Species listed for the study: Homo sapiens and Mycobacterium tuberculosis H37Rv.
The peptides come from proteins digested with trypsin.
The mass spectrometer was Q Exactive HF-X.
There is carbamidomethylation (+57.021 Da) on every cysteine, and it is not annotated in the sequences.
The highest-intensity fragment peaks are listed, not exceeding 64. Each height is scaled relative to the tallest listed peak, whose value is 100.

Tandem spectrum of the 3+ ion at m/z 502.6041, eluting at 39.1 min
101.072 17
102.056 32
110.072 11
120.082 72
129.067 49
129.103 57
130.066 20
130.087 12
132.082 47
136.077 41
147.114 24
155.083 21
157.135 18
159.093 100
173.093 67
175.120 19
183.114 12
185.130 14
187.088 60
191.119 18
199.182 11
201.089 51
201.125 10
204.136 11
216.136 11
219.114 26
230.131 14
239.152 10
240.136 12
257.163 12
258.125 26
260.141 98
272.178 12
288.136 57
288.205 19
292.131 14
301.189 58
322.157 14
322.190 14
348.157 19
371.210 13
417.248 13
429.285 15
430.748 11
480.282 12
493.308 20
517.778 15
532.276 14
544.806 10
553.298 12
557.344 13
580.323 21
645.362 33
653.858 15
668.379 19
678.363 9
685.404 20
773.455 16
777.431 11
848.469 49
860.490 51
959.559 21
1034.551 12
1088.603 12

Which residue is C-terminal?
Lysine, written K.

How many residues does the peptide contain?
Number of residues: 12.

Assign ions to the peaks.
immonium Q at 101.072; y1-H2O at 129.103; y1-NH3 at 130.087; immonium Y at 136.077; y1 at 147.114; immonium W at 159.093; y2 at 204.136; a2 at 260.141; b2 at 288.136; y3 at 301.189; WLA internal at 371.210; y4 at 429.285; y8(2+) at 517.778; y9(2+) at 553.298; y5 at 557.344; y6-NH3 at 668.379; y6 at 685.404; y7 at 848.469; y8 at 1034.551

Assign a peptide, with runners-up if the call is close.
{"TWLAWYQQKPGK": 0.99}

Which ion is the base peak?
m/z 159.093, ion immonium W, the immonium ion of tryptophan.

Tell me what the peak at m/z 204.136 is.
The peak at m/z 204.136 is assigned to y2, which represents the last 2 residues (GK), charge 1+.

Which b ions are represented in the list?
b2.

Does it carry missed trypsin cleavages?
Zero missed sites.